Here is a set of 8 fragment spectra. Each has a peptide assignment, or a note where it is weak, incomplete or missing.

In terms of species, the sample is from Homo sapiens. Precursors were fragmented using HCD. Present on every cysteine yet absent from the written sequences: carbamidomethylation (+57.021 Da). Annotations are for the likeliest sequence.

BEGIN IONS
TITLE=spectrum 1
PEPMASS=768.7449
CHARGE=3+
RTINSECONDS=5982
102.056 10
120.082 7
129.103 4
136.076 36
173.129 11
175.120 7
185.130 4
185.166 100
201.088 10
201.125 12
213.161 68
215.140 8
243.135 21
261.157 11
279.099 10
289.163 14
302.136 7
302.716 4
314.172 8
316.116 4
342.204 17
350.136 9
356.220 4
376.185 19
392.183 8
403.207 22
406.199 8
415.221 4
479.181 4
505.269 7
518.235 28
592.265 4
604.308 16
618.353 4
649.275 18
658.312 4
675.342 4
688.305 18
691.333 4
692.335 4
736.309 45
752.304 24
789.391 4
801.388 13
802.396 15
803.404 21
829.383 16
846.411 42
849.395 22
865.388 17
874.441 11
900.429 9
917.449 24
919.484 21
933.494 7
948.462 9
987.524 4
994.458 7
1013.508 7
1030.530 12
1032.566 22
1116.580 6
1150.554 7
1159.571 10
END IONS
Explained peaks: 261.157: y2 +NK, 376.185: y3 +D, 604.308: y5 +AR[+0.9840], 675.342: y6 +A, 789.391: y7 +N, 846.411: y8 +G, 917.449: y9 +A, 1030.530: y10 +L, 1159.571: y11 +E, 213.161: b2 +VL, 342.204: b3 +E, 505.269: b4 +Y, 618.353: b5 +L, 919.484: b8 +TAE, 1032.566: b9 +I, 129.103: y1-18, 658.312: y6-17, 829.383: y8-17, 900.429: y9-17, 1013.508: y10-17, 185.166: a2, 185.130: internal LA, 201.088: internal AE, 215.140: internal LT, 243.135: internal LE, 302.136: internal TAE, 314.172: internal AEI, 356.220: internal EIL, 406.199: internal LEY, 415.221: internal LTAE, 102.056: imm E, 136.076: imm Y
Match: VLEYLTAEILELAGNAAR[+0.9840]DNK
Estimated confidence: more likely than not, 65%
Close rivals: VLEYLTAEILELAGNAARDN[+0.9840]K, less likely, 30%
Precursor neutral mass: 2303.213 Da
Probable second peptide in the scan: VLYDAELSQM[+15.9949]QTHVSDTSVVLSMDNNR (4+, m/z 767.87): 175.120: y1, 289.163: y2, 403.207: y3, 518.235: y4, 649.275: y5, 691.333: b6, 736.309: y6, 849.395: y7, 948.462: y8

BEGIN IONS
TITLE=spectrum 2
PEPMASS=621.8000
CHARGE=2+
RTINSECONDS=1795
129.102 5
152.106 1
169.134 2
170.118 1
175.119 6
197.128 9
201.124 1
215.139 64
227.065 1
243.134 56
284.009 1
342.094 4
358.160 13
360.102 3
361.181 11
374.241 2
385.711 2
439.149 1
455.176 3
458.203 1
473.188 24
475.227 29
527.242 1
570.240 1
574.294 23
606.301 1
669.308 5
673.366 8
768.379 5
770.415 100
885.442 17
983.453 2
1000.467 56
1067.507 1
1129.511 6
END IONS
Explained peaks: 175.119: y1 +R, 361.181: y3 +GE, 475.227: y4 +N, 574.294: y5 +V, 673.366: y6 +V, 770.415: y7 +P, 385.711: y7(2+), 885.442: y8 +D, 1000.467: y9 +D, 1129.511: y10 +E, 243.134: b2 +LE, 358.160: b3 +D, 473.188: b4 +D, 570.240: b5 +P, 669.308: b6 +V, 768.379: b7 +V, 458.203: y4-17, 455.176: b4-18, 215.139: a2, 169.134: internal PV-28, 197.128: internal PV, 342.094: internal EDD-18, 360.102: internal EDD
Match: LEDDPVVNGER
Estimated confidence: almost certain, 99%
Close rivals: none in contention
Monoisotopic mass: 1241.5888 Da | Share of listed intensity explained: 96% | From protein: Ribosome quality control complex subunit TCF25 (TCF25, Q9BQ70) | Species: Homo sapiens | Precursor neutral mass: 1241.585 Da

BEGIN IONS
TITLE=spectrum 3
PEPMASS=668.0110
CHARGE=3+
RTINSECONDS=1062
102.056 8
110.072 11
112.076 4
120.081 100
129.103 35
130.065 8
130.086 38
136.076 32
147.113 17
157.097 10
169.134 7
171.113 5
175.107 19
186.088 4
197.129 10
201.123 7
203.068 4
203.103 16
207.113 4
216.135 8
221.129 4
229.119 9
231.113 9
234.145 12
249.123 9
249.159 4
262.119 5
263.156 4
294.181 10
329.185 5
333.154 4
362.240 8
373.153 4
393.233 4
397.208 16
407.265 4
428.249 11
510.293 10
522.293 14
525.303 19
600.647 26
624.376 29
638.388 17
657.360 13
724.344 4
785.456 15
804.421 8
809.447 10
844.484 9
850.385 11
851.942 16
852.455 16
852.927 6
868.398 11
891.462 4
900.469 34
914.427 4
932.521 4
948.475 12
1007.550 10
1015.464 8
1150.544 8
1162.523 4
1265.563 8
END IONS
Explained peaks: 147.113: y1 +K, 234.145: y2 +S, 397.208: y3 +Y, 510.293: y4 +L, 657.360: y5 +F, 329.185: y5(2+), 804.421: y6 +F, 891.462: y7 +S, 948.475: y8 +G, 1150.544: y10 +SD, 1265.563: y11 +D, 428.249: b4, 525.303: b5 +P, 263.156: b5(2+), 624.376: b6 +V, 129.103: y1-18, 130.086: y1-17, 216.135: y2-18, 157.097: b3-18(2+), 169.134: internal PV-28, 175.107: internal TT-28, 197.129: internal PV, 201.123: internal LD-28, 203.068: internal DS, 203.103: internal TT, 229.119: internal LD, 294.181: internal PPV, 407.265: internal PPVL, 522.293: internal PPVLD, 120.081: imm F, 136.076: imm Y
Match: KTTPPVLDSDGSFFLYSK
Estimated confidence: almost certain, 99%
Close rivals: none in contention
Monoisotopic mass: 2001.0095 Da | Share of listed intensity explained: 62% | Precursor neutral mass: 2001.011 Da

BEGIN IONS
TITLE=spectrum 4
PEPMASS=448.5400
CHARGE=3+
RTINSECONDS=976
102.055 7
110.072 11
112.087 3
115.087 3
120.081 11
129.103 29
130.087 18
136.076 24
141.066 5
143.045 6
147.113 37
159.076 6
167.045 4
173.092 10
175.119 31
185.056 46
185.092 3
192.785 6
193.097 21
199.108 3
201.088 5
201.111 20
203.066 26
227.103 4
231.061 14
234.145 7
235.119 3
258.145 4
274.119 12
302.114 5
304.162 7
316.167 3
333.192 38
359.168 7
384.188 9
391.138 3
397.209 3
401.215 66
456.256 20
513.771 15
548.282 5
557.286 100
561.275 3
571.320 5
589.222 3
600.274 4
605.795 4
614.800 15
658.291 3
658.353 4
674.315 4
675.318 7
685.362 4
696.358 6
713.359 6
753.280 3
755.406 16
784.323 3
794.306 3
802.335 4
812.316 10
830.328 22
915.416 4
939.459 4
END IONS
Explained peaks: 175.119: y1 +R, 304.162: y2 +E, 401.215: y3 +P, 201.111: y3(2+), 571.320: y5 +GI, 658.353: y6 +S, 755.406: y7 +P, 456.256: y8(2+) +R, 513.771: y9(2+) +D, 557.286: y10(2+) +S, 614.800: y11(2+) +D, 231.061: b2 +DD, 589.222: b5 +SDR, 830.328: b8 +PSG, 384.188: y3-17, 548.282: y10-18(2+), 605.795: y11-18(2+), 812.316: b8-18, 203.066: a2, 802.335: a8, 185.092: internal PS, 199.108: internal PE-28, 227.103: internal PE, 258.145: internal SGI, 359.168: internal SDR, 397.209: internal GIPE, 102.055: imm E, 112.087: imm R-17
Match: DDSDRPSGIPER
Estimated confidence: highly likely, 90%
Close rivals: none in contention
Monoisotopic mass: 1342.6113 Da | Share of listed intensity explained: 54% | From protein: Immunoglobulin lambda variable 3-21 (IGLV3-21, P80748) | Species: Homo sapiens | Precursor neutral mass: 1342.598 Da

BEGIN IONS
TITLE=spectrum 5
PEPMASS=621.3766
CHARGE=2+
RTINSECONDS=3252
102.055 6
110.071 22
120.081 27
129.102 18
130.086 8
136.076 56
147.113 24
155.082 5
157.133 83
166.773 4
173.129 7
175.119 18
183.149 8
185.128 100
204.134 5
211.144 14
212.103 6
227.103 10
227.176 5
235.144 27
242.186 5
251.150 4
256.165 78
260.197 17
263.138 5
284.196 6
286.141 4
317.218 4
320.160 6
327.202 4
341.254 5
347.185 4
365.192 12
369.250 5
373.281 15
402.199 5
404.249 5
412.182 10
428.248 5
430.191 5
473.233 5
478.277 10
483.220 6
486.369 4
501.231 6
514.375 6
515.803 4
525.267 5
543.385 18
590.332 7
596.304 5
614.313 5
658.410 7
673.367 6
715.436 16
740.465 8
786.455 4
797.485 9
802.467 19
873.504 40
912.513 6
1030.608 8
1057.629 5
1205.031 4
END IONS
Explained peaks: 147.113: y1 +K, 260.197: y2 +L, 373.281: y3 +L, 486.369: y4 +L, 543.385: y5 +G, 658.410: y6 +N[+0.9840], 715.436: y7 +G, 802.467: y8 +S, 873.504: y9 +A, 1057.629: y11 +AI, 185.128: b2 +AL, 256.165: b3 +A, 369.250: b4 +I, 129.102: y1-18, 130.086: y1-17, 242.186: y2-18, 428.248: y9-18(2+), 157.133: a2, 341.254: a4, 227.176: internal LL, 284.196: internal GLL, 286.141: internal N[+0.9840]GL
Match: ALAIASGN[+0.9840]GLLLK
Estimated confidence: almost certain, 99%
Close rivals: none in contention
Monoisotopic mass: 1240.7391 Da | Share of listed intensity explained: 56% | From protein: Delta-1-pyrroline-5-carboxylate synthase (ALDH18A1, P54886) | Species: Homo sapiens | Precursor neutral mass: 1240.739 Da

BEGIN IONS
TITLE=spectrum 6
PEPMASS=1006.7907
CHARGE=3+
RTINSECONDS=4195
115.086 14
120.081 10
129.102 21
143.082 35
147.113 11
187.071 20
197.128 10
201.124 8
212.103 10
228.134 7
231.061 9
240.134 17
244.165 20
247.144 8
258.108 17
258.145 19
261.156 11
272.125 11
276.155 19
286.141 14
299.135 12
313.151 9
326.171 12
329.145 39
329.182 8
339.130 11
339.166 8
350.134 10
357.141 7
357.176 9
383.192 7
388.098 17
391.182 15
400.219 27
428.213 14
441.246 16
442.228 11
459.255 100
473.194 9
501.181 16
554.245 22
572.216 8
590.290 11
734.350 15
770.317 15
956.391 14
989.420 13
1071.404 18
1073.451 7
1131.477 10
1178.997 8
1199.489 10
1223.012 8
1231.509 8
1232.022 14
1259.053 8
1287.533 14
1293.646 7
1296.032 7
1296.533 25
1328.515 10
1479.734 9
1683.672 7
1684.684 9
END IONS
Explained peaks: 147.113: y1 +K, 276.155: y2 +E, 391.182: y3 +D, 554.245: y4 +Y, 770.317: y6 +TD, 956.391: y7 +W, 143.082: b2 +AA, 272.125: b3 +E, 329.145: b4 +G, 428.213: b5 +V, 129.102: y1-18, 258.145: y2-18, 115.086: a2, 400.219: a5, 258.108: internal AEG, 286.141: internal EGV, 350.134: internal FSD, 357.176: internal AEGV, 120.081: imm F
Match: AAEGVESGTAFSDINLQEKDWTDYDEK
Estimated confidence: highly likely, 90%
Close rivals: none in contention
Monoisotopic mass: 3017.3414 Da | Share of listed intensity explained: 36% | From protein: CXXC motif containing zinc binding protein (CZIB, Q9NWV4) | Species: Homo sapiens | Precursor neutral mass: 3017.350 Da

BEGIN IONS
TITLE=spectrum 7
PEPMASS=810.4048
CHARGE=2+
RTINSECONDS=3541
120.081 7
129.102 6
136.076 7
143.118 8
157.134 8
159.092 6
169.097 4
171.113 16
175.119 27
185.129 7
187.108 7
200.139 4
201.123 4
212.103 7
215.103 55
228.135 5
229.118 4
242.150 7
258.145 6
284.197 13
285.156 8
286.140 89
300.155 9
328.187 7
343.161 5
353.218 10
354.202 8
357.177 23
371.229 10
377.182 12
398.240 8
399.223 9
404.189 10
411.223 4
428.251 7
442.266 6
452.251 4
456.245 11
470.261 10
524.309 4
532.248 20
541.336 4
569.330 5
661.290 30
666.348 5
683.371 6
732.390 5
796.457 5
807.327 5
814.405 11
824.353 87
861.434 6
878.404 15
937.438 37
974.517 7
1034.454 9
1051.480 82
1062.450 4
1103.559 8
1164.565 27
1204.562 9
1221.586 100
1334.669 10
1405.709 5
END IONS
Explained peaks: 175.119: y1 +R, 404.189: y3 +ND, 532.248: y4 +Q, 661.290: y5 +E, 824.353: y6 +Y, 937.438: y7 +I, 1051.480: y8 +N, 1164.565: y9 +L, 1221.586: y10 +G, 1334.669: y11 +L, 1405.709: y12 +A, 215.103: b2 +VD, 286.140: b3 +A, 399.223: b4 +L, 456.245: b5 +G, 569.330: b6 +L, 683.371: b7 +N, 796.457: b8 +I, 807.327: y6-17, 1034.454: y8-17, 1204.562: y10-17, 666.348: b7-17, 187.108: a2, 258.145: a3, 371.229: a4, 428.251: a5, 541.336: a6, 143.118: internal LG-28, 157.134: internal AL-28, 171.113: internal LG, 185.129: internal AL, 200.139: internal LN-28, 228.135: internal LN, 242.150: internal ALG, 284.197: internal LGL, 285.156: internal GLN, 300.155: internal DAL, 357.177: internal DALG, 398.240: internal LGLN, 136.076: imm Y
Match: VDALGLNIYEQNDR
Estimated confidence: almost certain, 99%
Close rivals: none in contention
Monoisotopic mass: 1618.7951 Da | Share of listed intensity explained: 83% | From protein: Moesin (MSN, P26038) | Species: Homo sapiens | Precursor neutral mass: 1618.795 Da

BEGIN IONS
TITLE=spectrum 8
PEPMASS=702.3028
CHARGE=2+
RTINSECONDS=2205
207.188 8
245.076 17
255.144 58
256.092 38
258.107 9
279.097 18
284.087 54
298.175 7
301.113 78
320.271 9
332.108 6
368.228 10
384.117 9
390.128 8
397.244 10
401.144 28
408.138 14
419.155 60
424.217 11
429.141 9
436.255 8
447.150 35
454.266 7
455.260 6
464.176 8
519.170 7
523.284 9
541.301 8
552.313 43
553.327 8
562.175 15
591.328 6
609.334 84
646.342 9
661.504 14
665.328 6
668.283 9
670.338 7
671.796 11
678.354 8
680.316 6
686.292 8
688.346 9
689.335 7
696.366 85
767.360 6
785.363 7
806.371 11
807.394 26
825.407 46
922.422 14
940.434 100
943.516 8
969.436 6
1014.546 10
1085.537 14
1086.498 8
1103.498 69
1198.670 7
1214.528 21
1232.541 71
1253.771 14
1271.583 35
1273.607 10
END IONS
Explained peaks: 255.144: y2 +VH, 368.228: y3 +I, 455.260: y4 +S, 552.313: y5 +P, 609.334: y6 +G, 696.366: y7 +S, 825.407: y8 +E, 940.434: y9 +D, 1103.498: y10 +Y, 1232.541: y11 +E, 301.113: b2 +[+43.0058]-QE, 464.176: b3 +Y, 591.328: y6-18, 678.354: y7-18, 807.394: y8-18, 922.422: y9-18, 1214.528: y11-18, 284.087: b2-17, 447.150: b3-17, 562.175: b4-17, 245.076: internal DE, 279.097: internal YD, 298.175: internal PSI, 332.108: internal DES, 390.128: internal EYD-18, 397.244: internal PSIV, 408.138: internal EYD
Match: [+43.0058]-QEYDESGPSIVH
Estimated confidence: almost certain, 99%
Close rivals: none in contention
Monoisotopic mass: 1402.6001 Da | Share of listed intensity explained: 67% | Precursor neutral mass: 1402.591 Da